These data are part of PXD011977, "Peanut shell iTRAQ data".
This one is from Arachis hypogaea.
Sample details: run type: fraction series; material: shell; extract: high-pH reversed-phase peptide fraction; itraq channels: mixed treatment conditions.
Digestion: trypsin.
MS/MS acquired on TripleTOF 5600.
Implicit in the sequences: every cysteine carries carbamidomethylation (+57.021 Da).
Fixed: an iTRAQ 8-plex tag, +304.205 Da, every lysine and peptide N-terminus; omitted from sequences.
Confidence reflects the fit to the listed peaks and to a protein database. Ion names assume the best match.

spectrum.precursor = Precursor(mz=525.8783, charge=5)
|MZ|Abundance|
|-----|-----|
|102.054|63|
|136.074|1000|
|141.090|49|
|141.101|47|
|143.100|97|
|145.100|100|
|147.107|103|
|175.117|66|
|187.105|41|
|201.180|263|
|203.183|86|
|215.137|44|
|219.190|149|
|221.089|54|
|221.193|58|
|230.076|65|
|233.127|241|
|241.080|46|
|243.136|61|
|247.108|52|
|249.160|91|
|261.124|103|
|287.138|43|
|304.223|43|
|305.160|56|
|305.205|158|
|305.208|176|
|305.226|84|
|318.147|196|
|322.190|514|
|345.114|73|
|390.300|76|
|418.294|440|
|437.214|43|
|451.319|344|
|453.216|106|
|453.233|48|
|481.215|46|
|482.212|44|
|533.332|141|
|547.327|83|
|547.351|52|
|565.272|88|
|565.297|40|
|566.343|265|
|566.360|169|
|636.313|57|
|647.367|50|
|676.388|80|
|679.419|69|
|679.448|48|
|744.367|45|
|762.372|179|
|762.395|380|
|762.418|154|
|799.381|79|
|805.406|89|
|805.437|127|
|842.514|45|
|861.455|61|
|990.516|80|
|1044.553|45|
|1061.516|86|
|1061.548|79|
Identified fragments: 451.319 y1 +K, 566.343 y2 +D, 679.419 y3 +L, 418.294 b1 +I, 533.332 b2 +N(+0.98), 647.367 b3 +N, 762.395 b4 +D, 861.455 b5 +V, 990.516 b6 +E, 1061.548 b7 +A, 390.300 a1, 318.147 int. PYG, 102.054 immonium E, 136.074 immonium Y
Possible sequences:
1. IN(+0.98)NDVEAPYGYIEYLDK [highly likely]
2. INN(+0.98)DVEAPYGYIEYLDK [less likely]
The site of the modification is ambiguous.
Modified residues: deamidation on N2 | Molecular formula: C106[13C]14H181N25[15N]2O38